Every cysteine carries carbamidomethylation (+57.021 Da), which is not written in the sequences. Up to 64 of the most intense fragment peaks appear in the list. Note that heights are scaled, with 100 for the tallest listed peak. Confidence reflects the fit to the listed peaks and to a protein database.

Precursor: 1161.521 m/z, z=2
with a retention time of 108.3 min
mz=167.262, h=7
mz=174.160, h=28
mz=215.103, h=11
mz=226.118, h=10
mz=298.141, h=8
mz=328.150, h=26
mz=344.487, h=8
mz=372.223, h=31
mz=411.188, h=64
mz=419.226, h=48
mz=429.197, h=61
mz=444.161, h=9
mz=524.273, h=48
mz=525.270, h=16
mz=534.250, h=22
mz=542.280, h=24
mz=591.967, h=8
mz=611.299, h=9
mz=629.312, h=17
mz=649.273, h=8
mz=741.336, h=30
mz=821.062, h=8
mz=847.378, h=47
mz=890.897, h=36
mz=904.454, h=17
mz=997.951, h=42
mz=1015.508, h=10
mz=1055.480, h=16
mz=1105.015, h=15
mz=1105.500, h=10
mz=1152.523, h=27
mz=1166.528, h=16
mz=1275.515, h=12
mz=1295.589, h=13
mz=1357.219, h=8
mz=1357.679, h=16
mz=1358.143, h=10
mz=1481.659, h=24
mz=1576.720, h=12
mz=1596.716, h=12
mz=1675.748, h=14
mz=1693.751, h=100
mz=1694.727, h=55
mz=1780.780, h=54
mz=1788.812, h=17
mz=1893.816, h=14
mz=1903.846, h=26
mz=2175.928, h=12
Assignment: (+42.01)-AVDTLSPDWEFDRVDDGSQK, 0.99
Modified residues: acetylation on the N-terminus | Chemical formula: C100H148N26O38 | Theoretical neutral mass: 2321.0448 Da | Order taken from the database: F11-D12, R13-V14, G17-Q19
What each peak is: {"y14": 1693.751, "b4-H2O": 411.188, "b4": 429.197, "y15": 1780.780, "b5-H2O": 524.273, "y4": 419.226, "y14²⁺": 847.378, "y17²⁺": 997.951, "y15²⁺": 890.897, "y12²⁺": 741.336, "parent-H2O²⁺": 1152.523, "b3": 328.150, "b16": 1903.846, "y12": 1481.659, "b5": 542.280, "y5": 534.250, "y8": 904.454, "b6": 629.312, "b15": 1788.812, "y10": 1166.528, "y18²⁺": 1055.480, "y19²⁺": 1105.015, "y14-H2O": 1675.748, "y11": 1295.589, "y13": 1596.716, "b19": 2175.928, "VD internal": 215.103, "b6-H2O": 611.299, "y6": 649.273}

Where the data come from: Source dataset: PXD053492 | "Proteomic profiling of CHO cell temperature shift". organism=Cricetulus griseus. Conditions of this sample: strain: CHO-K1 (monoclonal antibody producing); material: cells; medium: SFM-II; treatment: 37 °C (no shift). The enzyme used for digestion was trypsin. The spectra come from Orbitrap Eclipse, and fragmentation was by HCD.